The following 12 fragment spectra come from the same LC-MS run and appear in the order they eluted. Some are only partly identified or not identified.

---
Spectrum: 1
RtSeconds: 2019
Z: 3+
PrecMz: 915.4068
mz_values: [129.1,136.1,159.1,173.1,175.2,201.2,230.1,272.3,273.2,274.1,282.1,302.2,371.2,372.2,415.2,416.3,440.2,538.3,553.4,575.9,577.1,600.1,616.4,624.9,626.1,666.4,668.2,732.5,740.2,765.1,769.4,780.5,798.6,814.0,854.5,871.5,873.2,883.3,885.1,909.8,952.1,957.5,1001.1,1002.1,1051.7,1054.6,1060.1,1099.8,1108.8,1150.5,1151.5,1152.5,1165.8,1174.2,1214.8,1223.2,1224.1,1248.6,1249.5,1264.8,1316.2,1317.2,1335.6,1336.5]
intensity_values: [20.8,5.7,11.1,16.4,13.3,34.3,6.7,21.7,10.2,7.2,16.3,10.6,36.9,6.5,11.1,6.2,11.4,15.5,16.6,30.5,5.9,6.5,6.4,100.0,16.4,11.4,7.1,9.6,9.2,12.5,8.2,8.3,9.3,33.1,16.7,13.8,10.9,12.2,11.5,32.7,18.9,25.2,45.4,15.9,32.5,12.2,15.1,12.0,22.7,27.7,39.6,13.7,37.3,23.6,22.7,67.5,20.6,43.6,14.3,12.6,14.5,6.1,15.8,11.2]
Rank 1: LSVDNNTSATDYKSPPAENSDS(+79.97)PVR
Conf.: 0.98
Mods: phosphorylation on S22
Formula: C110H175N32O48P
Source protein: Supervillin (Svil, Q8K4L3)
Peak annotations: 136.1 = imm Y, 173.1 = a(2), 175.2 = y(1), 201.2 = b(2), 272.3 = a(3), 282.1 = b(3)-H2O, 371.2 = y(3), 372.2 = y(3) isotope, 415.2 = b(4), 440.2 = y(4)-H3PO4, 538.3 = y(4), 624.9 = y(11)++, 668.2 = y(12)++, 732.5 = y(13)++, 740.2 = y(6) or b(14)-H2O++, 765.1 = y(14)-H3PO4++, 814.0 = y(14)++, 854.5 = y(7), 871.5 = y(15)++, 873.2 = y(16)-H3PO4++ or b(17)-NH3++, 909.8 = precursor-H2O+++, 952.1 = y(18)-H3PO4++, 957.5 = y(17)++, 1001.1 = y(18)++, 1051.7 = y(19)++, 1054.6 = y(9), 1108.8 = y(20)++, 1150.5 = y(11)-H3PO4, 1151.5 = y(10), 1152.5 = y(10) isotope, 1165.8 = y(21)++, 1174.2 = y(22)-H3PO4++, 1223.2 = y(22)++, 1248.6 = y(11), 1249.5 = y(11) isotope, 1316.2 = y(24)++, 1335.6 = y(12), 1336.5 = y(12) isotope

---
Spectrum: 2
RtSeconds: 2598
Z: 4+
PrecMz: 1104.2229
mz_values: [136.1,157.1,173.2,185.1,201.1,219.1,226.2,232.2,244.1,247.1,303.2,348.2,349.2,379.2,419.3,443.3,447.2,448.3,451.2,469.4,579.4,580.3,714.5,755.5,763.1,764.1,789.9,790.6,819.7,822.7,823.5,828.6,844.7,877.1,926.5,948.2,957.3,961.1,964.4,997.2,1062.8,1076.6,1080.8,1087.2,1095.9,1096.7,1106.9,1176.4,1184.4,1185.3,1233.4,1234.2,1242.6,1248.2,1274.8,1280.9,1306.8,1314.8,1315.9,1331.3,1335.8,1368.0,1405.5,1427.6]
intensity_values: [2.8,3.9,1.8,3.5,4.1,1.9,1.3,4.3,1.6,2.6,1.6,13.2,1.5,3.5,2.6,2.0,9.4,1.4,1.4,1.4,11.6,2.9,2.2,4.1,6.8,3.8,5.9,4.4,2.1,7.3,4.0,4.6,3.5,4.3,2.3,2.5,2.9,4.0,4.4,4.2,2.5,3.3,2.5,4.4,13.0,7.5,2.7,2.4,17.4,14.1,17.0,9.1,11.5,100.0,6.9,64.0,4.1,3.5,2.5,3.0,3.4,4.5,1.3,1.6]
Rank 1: ALEETEEDHEEDPMMYPEMELESEKENKEQS(+79.97)QPKPK
Conf.: 0.50
Other candidates: ALEETEEDHEEDPMMYPEMELES(+79.97)EKENKEQSQPKPK (0.30)
These differ only in where the modification sits.
Peak annotations, assuming the first: 136.1 = imm Y, 157.1 = a(2), 185.1 = b(2), 244.1 = y(2), 443.3 = b(4), 469.4 = y(4), 579.4 = y(5)-H2O, 1184.4 = y(19)++ or y(20)-H3PO4++, 1233.4 = y(20)++, 1248.2 = y(30)+++, 1314.8 = y(21)++, 1331.3 = y(22)-H3PO4++, 1427.6 = b(12)

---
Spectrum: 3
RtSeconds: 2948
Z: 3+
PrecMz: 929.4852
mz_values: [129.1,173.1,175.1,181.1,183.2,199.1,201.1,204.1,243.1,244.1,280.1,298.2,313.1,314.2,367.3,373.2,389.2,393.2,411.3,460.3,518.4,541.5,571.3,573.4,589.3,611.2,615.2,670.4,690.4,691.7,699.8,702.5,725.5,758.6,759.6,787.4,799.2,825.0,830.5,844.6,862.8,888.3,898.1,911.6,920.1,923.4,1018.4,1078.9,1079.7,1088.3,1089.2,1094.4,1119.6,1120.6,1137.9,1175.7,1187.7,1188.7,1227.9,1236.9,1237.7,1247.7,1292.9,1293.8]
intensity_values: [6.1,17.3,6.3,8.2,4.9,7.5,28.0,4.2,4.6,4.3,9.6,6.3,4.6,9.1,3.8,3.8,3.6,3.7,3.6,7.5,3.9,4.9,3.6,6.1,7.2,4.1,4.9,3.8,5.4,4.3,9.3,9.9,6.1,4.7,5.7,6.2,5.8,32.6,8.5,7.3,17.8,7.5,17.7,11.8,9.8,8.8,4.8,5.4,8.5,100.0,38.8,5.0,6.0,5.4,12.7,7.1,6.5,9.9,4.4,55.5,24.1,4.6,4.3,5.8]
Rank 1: TVLPTVPESQEEEVKTSQLTVQQSK picked at isotope +1
Conf.: 0.55
Other candidates: TVLPTVPESQ(+0.98)EEEVKTSQLTVQQSK (0.30)
Either deamidation, or the instrument picked a heavier isotope.
Source protein: Zinc finger CCCH domain-containing protein 11A (Zc3h11a, Q6NZF1)
Peak annotations, assuming the first: 129.1 = y(1)-H2O, 173.1 = a(2), 183.2 = b(2)-H2O, 201.1 = b(2), 314.2 = b(3), 411.3 = b(4), 571.3 = y(5)-H2O, 589.3 = y(5), 611.2 = b(6), 825.0 = y(22)+++ or b(15)-H2O++, 862.8 = y(23)+++, 923.4 = precursor-H2O+++, 1018.4 = y(9), 1088.3 = y(19)++, 1119.6 = y(10), 1120.6 = y(10) isotope, 1137.9 = y(20)++, 1236.9 = y(22)++, 1247.7 = y(11)

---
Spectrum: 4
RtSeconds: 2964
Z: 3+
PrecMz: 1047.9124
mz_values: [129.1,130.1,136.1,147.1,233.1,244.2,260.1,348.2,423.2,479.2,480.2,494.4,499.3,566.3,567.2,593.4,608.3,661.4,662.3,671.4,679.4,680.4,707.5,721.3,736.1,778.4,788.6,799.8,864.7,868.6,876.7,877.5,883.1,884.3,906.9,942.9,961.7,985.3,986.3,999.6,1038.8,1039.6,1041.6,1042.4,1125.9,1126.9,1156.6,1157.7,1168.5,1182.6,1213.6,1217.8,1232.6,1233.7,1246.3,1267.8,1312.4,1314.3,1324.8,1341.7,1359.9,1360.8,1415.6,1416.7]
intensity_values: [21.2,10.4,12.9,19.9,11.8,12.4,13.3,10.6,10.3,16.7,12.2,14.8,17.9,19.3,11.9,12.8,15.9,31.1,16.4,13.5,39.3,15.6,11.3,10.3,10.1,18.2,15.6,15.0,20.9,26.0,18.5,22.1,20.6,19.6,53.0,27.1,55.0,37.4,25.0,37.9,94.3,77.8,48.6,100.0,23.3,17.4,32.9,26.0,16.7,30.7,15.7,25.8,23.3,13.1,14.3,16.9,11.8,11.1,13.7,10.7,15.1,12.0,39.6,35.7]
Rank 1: ALEVIRPAHILQEKEEQHQLAVNAYLK picked at isotope +1
Conf.: 0.90
Mods: none
Formula: C141H230N40O41
Source protein: Eukaryotic translation initiation factor 3 subunit A (Eif3a, P23116)
Peak annotations: 129.1 = y(1)-H2O, 136.1 = imm Y, 147.1 = y(1), 260.1 = y(2), 423.2 = y(3), 494.4 = y(4) or b(9)++, 608.3 = y(5), 671.4 = b(12)++, 707.5 = y(6), 736.1 = b(13)++, 778.4 = y(7), 864.7 = b(15)++, 906.9 = b(24)+++, 1041.6 = precursor-H2O+++, 1125.9 = b(19)++, 1156.6 = y(10), 1157.7 = y(10) isotope, 1182.6 = b(20)++, 1213.6 = b(11), 1217.8 = b(21)++, 1341.7 = b(12), 1359.9 = b(24)++

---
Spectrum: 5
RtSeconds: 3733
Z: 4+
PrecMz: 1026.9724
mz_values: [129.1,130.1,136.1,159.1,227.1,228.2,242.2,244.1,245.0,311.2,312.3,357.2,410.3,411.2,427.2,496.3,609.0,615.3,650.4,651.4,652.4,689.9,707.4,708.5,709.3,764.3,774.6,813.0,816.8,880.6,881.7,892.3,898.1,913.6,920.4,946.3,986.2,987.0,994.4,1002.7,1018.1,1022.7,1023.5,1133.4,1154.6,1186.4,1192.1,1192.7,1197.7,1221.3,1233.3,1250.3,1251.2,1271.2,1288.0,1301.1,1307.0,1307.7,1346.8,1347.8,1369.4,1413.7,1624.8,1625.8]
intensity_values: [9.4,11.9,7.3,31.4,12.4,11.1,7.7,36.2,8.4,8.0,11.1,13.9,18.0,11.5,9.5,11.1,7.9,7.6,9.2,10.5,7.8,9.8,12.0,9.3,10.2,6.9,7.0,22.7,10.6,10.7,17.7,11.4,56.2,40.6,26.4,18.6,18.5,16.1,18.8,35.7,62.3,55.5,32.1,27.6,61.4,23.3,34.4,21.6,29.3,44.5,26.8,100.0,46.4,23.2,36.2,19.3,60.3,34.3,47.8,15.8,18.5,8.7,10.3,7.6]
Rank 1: WGLSSLSQNHSSEPEAENFNQESEGRNSGPWLSSSLR(+0.98)
Conf.: 0.35
Other candidates: WGLSSLSQNHSSEPEAENFNQ(+0.98)ESEGRNSGPWLSSSLR (0.20); WGLSSLSQNHSSEPEAENFNQESEGRN(+0.98)SGPWLSSSLR (0.10); WGLSSLSQNHSSEPEAEN(+0.98)FNQESEGRNSGPWLSSSLR (0.05)
These differ only in where the modification sits.
Peak annotations, assuming the first: 136.1 = y(2)-H2O++, 159.1 = imm W, 244.1 = b(2), 357.2 = b(3), 707.4 = b(13)++, 709.3 = y(13)++, 898.1 = y(24)+++, 920.4 = b(17)++, 946.3 = y(8) or y(17)++, 1002.7 = y(18)++, 1022.7 = precursor-H2O++++, 1133.4 = y(20)++, 1154.6 = y(31)+++, 1197.7 = b(11), 1221.3 = y(33)+++, 1233.3 = y(22)++, 1250.3 = y(34)+++, 1271.2 = b(23)-H2O++, 1288.0 = y(35)+++, 1307.0 = y(36)+++, 1346.8 = y(24)++, 1413.7 = b(13)

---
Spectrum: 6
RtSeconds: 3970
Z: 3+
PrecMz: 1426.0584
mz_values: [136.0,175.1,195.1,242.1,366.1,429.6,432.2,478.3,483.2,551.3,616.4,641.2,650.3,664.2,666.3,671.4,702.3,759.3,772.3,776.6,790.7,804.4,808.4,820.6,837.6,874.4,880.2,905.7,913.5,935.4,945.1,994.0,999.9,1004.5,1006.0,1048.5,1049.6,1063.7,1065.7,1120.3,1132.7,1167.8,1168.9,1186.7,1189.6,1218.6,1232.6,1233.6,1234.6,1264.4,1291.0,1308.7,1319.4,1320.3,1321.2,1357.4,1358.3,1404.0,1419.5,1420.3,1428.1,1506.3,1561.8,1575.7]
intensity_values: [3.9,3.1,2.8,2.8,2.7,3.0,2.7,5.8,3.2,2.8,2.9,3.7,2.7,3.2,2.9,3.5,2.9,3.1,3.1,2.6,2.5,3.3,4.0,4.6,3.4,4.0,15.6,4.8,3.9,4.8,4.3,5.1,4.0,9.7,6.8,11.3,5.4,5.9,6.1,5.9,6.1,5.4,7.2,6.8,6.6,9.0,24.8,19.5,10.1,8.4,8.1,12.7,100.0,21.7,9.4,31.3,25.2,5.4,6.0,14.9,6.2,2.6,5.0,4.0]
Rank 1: IQVHYYEDGNVQLVSHKDIQDSLTVSNEVQTAKEFIK picked at isotope +1
Conf.: 0.85
Mods: none
Formula: C189H296N50O63
Source protein: F-actin-capping protein subunit alpha-2 (Capza2, P47754)
Peak annotations: 136.0 = imm Y, 478.3 = b(4), 641.2 = b(5), 664.2 = y(5), 804.4 = b(6), 1006.0 = b(17)++, 1048.5 = b(8), 1049.6 = b(8) isotope, 1120.3 = b(19)++, 1232.6 = b(21)-H2O++

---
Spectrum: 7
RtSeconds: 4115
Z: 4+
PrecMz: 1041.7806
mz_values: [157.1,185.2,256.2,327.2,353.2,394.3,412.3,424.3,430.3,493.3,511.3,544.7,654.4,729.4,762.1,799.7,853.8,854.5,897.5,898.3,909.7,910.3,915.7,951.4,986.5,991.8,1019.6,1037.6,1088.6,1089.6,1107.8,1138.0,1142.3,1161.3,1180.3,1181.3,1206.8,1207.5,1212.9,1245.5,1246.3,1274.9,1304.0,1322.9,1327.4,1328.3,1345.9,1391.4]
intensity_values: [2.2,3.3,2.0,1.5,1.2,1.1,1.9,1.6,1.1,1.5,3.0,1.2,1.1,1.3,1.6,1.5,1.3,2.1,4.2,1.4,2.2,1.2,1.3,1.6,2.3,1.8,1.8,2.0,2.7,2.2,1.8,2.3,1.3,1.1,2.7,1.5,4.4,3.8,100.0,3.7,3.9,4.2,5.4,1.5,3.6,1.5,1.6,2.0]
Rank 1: ALASSVPGATTLLSLHDSEVSLNAPANRENGSQAILYHCR picked at isotope +1
Conf.: 0.35
Other candidates: ALASSVPGATTLLSLHDSEVSLNAPANREN(+0.98)GSQAILYHCR (0.15)
Either deamidation, or the instrument picked a heavier isotope.
Peak annotations, assuming the first: 185.2 = b(2), 256.2 = b(3), 511.3 = b(6)-H2O, 986.5 = y(8)-NH3, 1245.5 = y(35)+++, 1327.4 = y(38)+++

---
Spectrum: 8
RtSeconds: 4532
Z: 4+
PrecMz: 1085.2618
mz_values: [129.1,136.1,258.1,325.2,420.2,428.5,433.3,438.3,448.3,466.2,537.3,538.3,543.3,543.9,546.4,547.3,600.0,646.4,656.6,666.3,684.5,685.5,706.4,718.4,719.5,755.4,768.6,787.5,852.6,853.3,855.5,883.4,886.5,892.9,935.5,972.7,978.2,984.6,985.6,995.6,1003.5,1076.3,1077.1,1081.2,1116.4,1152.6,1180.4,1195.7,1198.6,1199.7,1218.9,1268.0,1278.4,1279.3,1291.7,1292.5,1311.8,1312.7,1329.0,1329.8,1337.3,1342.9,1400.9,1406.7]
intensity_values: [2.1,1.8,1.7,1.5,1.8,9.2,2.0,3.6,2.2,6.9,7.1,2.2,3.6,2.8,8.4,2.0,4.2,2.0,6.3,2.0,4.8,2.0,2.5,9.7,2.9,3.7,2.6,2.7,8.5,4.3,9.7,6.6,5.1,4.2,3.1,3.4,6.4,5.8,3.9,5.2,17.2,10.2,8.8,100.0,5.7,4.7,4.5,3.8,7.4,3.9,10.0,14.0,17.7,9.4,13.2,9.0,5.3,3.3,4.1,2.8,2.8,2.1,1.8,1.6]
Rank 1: EGAAHAFAQYNMDQFTPVKIEGYDDQVLITEHGDLGNSR picked at isotope +1
Conf.: 0.80
Other candidates: EGAAHAFAQYNMDQFTPVKIEGYDDQ(+0.98)VLITEHGDLGNSR (0.05)
Source protein: F-actin-capping protein subunit alpha-1 (Capza1, P47753)
Peak annotations, assuming the first: 136.1 = imm Y, 258.1 = b(3), 428.5 = y(8)++, 433.3 = y(4), 438.3 = a(5), 448.3 = b(5)-H2O, 466.2 = b(5), 537.3 = b(6), 538.3 = b(6) isotope, 543.3 = y(10)++, 546.4 = y(5), 547.3 = y(5) isotope, 600.0 = y(11)++, 684.5 = b(7), 685.5 = b(7) isotope, 718.4 = y(7), 719.5 = y(7) isotope, 755.4 = b(8), 852.6 = y(23)+++, 855.5 = y(8), 984.6 = y(9), 985.6 = y(9) isotope, 1180.4 = y(21)++, 1198.6 = y(11), 1199.7 = y(11) isotope, 1218.9 = y(32)+++, 1268.0 = y(33)+++, 1278.4 = y(23)++, 1291.7 = b(12), 1311.8 = y(12), 1312.7 = y(12) isotope, 1329.0 = y(24)++, 1342.9 = b(24)++, 1406.7 = b(13)

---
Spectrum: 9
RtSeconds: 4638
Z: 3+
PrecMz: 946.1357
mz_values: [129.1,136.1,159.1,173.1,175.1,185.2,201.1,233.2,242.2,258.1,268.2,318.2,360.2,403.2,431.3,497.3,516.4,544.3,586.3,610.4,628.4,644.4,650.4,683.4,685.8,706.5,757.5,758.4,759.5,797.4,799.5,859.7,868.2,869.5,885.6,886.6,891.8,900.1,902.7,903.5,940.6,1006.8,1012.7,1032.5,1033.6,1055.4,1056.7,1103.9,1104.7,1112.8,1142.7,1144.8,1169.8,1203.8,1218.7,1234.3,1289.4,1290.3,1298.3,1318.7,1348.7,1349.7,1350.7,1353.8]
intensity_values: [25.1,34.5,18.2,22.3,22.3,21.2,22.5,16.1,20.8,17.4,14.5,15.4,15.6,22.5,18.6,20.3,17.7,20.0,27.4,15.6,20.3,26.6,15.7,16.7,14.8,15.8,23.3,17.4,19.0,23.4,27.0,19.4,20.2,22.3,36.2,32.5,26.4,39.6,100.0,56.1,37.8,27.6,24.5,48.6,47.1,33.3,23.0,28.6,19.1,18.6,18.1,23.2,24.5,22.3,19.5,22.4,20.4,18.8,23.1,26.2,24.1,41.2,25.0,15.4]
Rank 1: YPGIISADSQPGGGTTDYAVQIFHAAAK picked at isotope +1
Conf.: 0.75
Other candidates: YPGIISADSQ(+0.98)PGGGTTDYAVQIFHAAAK (0.05)
Peak annotations, assuming the first: 129.1 = y(1)-H2O, 136.1 = imm Y, 201.1 = y(2)-NH3, 233.2 = a(2), 318.2 = b(3), 360.2 = y(4), 403.2 = a(4), 431.3 = b(4), 497.3 = y(5), 516.4 = a(5), 544.3 = b(5), 644.4 = y(6), 757.5 = y(7), 799.5 = b(8)-H2O, 885.6 = y(8), 891.8 = y(27)+++, 902.7 = y(18)++, 1032.5 = b(10), 1055.4 = y(10), 1218.7 = y(11)

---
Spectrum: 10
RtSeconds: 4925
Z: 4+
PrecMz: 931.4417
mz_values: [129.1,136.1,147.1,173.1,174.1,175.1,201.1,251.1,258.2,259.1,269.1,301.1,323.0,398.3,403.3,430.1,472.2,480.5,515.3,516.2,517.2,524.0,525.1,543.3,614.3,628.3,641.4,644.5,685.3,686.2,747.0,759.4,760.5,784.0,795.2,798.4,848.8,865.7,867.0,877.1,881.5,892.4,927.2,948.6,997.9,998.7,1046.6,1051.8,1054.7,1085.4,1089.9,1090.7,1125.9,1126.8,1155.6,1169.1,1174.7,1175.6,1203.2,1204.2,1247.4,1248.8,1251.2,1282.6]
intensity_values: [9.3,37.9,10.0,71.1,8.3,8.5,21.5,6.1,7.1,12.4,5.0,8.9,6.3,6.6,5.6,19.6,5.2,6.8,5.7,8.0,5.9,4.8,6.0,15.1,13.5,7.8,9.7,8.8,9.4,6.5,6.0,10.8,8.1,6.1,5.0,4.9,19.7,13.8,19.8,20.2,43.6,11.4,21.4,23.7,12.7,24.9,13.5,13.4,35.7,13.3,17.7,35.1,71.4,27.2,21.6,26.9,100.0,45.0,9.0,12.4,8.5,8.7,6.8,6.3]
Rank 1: SLGPNTCSSN(+0.98)GSSLYFIHGPNLYCYSSIDKLNAAK
Conf.: 0.35
Other candidates: SLGPNTCSSNGSSLYFIHGPN(+0.98)LYCYSSIDKLNAAK (0.35); SLGPN(+0.98)TCSSNGSSLYFIHGPNLYCYSSIDKLNAAK (0.05)
These differ only in where the modification sits.
Peak annotations, assuming the first: 129.1 = y(1)-H2O, 136.1 = imm Y, 147.1 = y(1), 173.1 = a(2), 201.1 = b(2), 258.2 = b(3), 323.0 = y(6)++, 403.3 = y(4), 480.5 = y(9)++, 516.2 = y(5), 524.0 = y(10)++, 644.5 = y(6), 759.4 = y(7), 795.2 = y(14)++, 865.7 = b(17)++, 927.2 = precursor-H2O++++, 997.9 = y(18)++, 1046.6 = y(10), 1248.8 = b(24)-H2O++

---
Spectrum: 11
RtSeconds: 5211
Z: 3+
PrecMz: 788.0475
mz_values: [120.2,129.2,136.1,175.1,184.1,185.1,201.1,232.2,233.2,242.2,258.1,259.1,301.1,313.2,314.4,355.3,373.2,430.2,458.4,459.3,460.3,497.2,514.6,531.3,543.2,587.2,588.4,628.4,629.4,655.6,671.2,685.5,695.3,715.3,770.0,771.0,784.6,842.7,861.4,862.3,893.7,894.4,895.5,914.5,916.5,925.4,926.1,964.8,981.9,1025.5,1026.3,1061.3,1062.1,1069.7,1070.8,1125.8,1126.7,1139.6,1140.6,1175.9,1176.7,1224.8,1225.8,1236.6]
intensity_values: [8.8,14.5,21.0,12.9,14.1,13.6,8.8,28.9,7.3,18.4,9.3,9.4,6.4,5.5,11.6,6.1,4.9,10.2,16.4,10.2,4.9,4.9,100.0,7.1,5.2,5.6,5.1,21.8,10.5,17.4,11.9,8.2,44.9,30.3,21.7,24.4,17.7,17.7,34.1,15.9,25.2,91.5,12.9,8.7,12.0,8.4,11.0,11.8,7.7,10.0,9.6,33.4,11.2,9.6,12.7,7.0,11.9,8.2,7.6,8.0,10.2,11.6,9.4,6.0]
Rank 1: CPTVDIDT(+79.97)PDVNIEVPEGKLK
Conf.: 0.25
Other candidates: CPT(+79.97)VDIDTPDVNIEVPEGKLK (0.15)
These differ only in where the modification sits.
Peak annotations, assuming the first: 129.2 = y(1)-H2O, 201.1 = b(2), 242.2 = y(2)-H2O, 671.2 = y(6) or y(12)++, 894.4 = b(16)++, 925.4 = b(8), 1126.7 = y(10), 1236.6 = b(11)

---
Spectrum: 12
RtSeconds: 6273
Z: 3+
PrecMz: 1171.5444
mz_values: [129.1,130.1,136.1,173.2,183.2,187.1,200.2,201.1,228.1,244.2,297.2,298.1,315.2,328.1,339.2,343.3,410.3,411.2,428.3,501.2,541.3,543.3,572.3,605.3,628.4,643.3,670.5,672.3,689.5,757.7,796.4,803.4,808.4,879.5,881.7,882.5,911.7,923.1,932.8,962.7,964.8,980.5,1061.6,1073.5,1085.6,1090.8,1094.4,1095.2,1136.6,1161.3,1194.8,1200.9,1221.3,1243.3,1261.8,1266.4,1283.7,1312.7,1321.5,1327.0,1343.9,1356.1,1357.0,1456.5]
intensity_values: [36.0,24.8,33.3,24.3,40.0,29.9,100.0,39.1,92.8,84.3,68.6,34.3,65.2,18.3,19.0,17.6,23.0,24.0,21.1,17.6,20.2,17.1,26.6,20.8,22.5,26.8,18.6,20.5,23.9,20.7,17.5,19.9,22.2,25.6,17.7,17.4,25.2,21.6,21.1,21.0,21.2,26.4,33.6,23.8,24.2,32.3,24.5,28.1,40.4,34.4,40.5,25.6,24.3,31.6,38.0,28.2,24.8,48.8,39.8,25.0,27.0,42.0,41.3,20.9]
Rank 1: no peptide assigned

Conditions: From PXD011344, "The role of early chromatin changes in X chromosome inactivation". The sample was prepared from Mus musculus. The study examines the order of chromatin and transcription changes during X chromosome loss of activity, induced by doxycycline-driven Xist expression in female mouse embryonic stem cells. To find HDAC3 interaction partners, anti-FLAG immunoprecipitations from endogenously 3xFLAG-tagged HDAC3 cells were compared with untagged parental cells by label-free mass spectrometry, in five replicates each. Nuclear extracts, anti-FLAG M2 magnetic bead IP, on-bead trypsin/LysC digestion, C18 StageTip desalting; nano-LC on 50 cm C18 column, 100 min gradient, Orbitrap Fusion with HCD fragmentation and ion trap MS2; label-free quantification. Enzyme: trypsin. Spectra from Orbitrap Fusion, fragmentation method HCD. Fragment masses are of low resolution, good to about 0.5 m/z.